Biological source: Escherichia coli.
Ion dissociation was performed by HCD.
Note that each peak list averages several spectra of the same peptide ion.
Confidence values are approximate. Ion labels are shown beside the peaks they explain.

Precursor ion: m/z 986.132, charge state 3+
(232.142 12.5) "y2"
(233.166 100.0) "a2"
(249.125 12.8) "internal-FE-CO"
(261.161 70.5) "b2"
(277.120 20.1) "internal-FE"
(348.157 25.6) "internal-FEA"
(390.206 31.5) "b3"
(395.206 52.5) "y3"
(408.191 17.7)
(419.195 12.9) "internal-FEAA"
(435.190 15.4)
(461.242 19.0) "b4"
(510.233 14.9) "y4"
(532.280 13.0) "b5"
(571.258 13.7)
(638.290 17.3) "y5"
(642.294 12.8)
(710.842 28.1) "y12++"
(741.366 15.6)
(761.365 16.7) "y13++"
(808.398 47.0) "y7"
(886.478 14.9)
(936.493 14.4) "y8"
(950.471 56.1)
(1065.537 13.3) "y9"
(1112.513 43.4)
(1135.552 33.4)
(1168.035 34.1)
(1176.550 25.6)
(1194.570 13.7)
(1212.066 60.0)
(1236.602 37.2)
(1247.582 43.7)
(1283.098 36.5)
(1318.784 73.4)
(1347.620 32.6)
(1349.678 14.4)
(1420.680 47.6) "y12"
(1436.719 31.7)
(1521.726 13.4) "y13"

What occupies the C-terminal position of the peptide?
Arginine [R].

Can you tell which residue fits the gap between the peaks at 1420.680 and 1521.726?
The distance between the peaks is 101.046, which fits the residue mass of threonine (T), 101.048.

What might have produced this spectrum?
LFEAAAQCSGILAGCTPEEEKGLQDYGR
Confidence: confident

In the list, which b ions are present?
b2, b3, b4 and b5.